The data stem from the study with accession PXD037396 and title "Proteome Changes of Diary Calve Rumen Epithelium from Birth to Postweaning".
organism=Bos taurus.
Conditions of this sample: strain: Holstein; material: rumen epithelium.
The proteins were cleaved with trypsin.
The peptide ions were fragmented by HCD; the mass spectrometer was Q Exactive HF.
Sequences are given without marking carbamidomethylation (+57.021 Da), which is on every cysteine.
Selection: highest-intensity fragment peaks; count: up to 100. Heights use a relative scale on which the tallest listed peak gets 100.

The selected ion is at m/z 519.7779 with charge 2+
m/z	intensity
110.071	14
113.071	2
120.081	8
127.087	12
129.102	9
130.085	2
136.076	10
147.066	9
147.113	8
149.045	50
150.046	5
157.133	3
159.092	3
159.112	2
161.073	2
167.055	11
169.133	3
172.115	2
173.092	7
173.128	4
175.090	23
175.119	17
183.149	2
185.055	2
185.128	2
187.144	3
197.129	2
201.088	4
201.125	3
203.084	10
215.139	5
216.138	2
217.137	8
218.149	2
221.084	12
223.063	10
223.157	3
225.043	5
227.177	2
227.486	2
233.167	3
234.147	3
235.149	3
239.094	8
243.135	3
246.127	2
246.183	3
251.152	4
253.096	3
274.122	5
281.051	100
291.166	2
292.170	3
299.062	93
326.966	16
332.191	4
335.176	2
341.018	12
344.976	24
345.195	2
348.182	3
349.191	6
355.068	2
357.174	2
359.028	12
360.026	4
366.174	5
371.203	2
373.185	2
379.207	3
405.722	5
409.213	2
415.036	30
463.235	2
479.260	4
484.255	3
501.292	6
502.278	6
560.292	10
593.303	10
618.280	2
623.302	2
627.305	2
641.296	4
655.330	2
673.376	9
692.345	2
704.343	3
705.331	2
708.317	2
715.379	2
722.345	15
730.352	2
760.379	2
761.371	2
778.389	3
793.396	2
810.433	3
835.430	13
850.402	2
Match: LDHLQWAR, probability 90%
Modified residues: none | Precursor mass error: +0.6 ppm | Matched intensity: 10% | Bond coverage: 6 of 7 | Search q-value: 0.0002 | Precursor neutral mass: 1037.541 Da | Order not shown by the fragments: Q5-W6
Assigned peaks:
ion	m/z
y1	175.119
imm. H	110.071
y4	560.292
y5	673.376
b3	366.174
y6²⁺	405.722
b4	479.260
y6	810.433
a2	201.125
imm. W	159.092
y7²⁺	463.235
b6	793.396
Likely also present: AMIENFNAK [z=2] - y1 147.113, b2 203.084, y2 218.149, y3 332.191, y5 593.303, y6 722.345, y7 835.430